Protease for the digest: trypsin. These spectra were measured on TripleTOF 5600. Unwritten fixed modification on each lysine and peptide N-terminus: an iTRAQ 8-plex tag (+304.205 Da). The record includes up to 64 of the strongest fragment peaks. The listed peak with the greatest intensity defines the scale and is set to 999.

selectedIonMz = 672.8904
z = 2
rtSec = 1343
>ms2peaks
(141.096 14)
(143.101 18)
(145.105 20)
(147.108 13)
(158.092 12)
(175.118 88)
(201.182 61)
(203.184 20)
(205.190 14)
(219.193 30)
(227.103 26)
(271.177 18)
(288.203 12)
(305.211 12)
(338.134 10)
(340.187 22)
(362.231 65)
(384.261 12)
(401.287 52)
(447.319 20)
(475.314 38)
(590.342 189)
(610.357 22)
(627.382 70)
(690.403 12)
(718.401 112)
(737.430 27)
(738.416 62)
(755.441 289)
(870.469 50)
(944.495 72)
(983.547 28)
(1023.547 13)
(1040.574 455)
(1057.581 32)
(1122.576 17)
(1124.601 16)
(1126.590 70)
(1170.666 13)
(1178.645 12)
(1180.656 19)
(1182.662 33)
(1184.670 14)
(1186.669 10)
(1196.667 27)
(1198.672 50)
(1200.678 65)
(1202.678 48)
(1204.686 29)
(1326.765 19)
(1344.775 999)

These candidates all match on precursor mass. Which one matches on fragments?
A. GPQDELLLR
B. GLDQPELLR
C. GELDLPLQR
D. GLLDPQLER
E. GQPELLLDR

B fits best. Number of matched b and y ions: 8 for A, 14 for B, 4 for C, 6 for D and 4 for E.

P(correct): 99%
Ions assigned:
  1344.775 prec
  755.441 y6
  590.342 b3
  718.401 b4
  175.118 y1
  944.495 b6
  627.382 y5
  362.231 b1
  738.416 y6-NH3
  401.287 y3
  870.469 y7
  475.314 b2
  1057.581 b7
  983.547 y8
  737.430 y6-H2O
  227.103 internal PE
  340.187 internal PEL
  610.357 y5-NH3
  447.319 a2
  271.177 y2-NH3
  1170.666 b8
  690.403 a4
  288.203 y2
  305.211 intact tag
  384.261 y3-NH3
  158.092 y1-NH3